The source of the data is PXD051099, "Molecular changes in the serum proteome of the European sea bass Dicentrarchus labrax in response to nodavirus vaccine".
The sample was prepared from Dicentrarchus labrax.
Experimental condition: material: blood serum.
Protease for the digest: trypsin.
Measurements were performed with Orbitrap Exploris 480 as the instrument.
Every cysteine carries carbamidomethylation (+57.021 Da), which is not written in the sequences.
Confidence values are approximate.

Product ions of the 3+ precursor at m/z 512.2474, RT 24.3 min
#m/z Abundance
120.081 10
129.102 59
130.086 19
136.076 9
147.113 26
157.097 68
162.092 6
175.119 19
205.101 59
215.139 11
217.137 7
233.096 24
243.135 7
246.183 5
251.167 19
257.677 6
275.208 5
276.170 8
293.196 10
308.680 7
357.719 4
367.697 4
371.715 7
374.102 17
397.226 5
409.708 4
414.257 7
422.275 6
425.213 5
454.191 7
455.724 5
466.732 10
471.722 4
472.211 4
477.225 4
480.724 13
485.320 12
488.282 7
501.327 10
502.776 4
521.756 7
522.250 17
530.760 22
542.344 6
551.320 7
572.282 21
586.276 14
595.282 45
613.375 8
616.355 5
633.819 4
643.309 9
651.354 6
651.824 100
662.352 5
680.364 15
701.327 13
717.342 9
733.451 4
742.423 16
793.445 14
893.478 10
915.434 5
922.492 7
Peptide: TMLEQNSDDVRAR
Confidence in the match: 0.99
Intensity explained: 45%
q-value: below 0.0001
Stretches of unproven order: S7-D8, V10-A12
Interpreted peaks: 175.119 = y1; 501.327 = y4; 251.167 = y4 2+; 616.355 = y5; 308.680 = y5 2+; 409.708 = y7 2+; 466.732 = y8 2+; 530.760 = y9 2+; 595.282 = y10 2+; 651.824 = y11 2+; 717.342 = y12 2+; 233.096 = b2; 915.434 = y8-NH3; 521.756 = y9-H2O 2+; 522.250 = y9-NH3 2+; 586.276 = y10-H2O 2+; 643.309 = y11-NH3 2+; 205.101 = a2; 215.139 = int. LE-CO; 243.135 = int. LE